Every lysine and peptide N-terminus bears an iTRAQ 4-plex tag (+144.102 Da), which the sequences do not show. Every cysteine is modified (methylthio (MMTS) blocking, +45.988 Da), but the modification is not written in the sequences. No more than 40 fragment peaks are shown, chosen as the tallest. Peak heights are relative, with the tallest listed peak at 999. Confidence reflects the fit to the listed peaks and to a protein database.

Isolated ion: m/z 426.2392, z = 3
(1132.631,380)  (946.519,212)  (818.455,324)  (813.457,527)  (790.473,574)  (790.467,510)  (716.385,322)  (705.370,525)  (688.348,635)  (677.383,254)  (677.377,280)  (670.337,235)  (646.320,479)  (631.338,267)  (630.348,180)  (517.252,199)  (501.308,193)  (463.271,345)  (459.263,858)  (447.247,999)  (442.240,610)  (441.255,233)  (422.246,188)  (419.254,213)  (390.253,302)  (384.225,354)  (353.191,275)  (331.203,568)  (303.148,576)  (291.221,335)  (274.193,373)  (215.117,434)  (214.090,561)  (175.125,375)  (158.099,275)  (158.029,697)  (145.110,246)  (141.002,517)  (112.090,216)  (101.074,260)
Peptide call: YRPSGIQVGR
Probability: 0.90
Modified residues: only the fixed ones; Molecular formula: C53[13C]3H93N18[15N]O15; Monoisotopic mass: 1275.7170 Da; Share of listed intensity explained: 46%; Backbone bonds with an ion: 5 of 9; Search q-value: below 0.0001; Precursor neutral mass: 1275.696 Da; Order not fixed by the main ion series: Y1-R2, S4-G5, V8-R10
Peak assignments:
(1132.631,380)[?]  (946.519,212)[b7]  (818.455,324)[b6]  (813.457,527)[y8]  (790.473,574)[?]  (790.467,510)[?]  (716.385,322)[y7]  (705.370,525)[b5]  (688.348,635)[b5-NH3]  (677.383,254)[?]  (677.377,280)[a5]  (670.337,235)[?]  (646.320,479)[?]  (631.338,267)[b4-NH3]  (630.348,180)[b4-H2O]  (517.252,199)[?]  (501.308,193)[?]  (463.271,345)[?]  (459.263,858)[y4]  (447.247,999)[b2-NH3]  (442.240,610)[y4-NH3]  (441.255,233)[y4-H2O]  (422.246,188)[?]  (419.254,213)[?]  (390.253,302)[?]  (384.225,354)[?]  (353.191,275)[b5++]  (331.203,568)[y3]  (303.148,576)[?]  (291.221,335)[?]  (274.193,373)[?]  (215.117,434)[y2-NH3]  (214.090,561)[?]  (175.125,375)[?]  (158.099,275)[?]  (158.029,697)[?]  (145.110,246)[?]  (141.002,517)[?]  (112.090,216)[?]  (101.074,260)[?]

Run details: The sample comes from Acidithiobacillus ferrooxidans ATCC 53993. The sample: strain: ATCC 53993; material: cells; itraq mix: control (114), adapted to 100 mM CdSO4 (115), 60 min shock in 75 mM CdSO4 (116). Enzymatic digestion was performed using trypsin. Measured on TripleTOF 5600.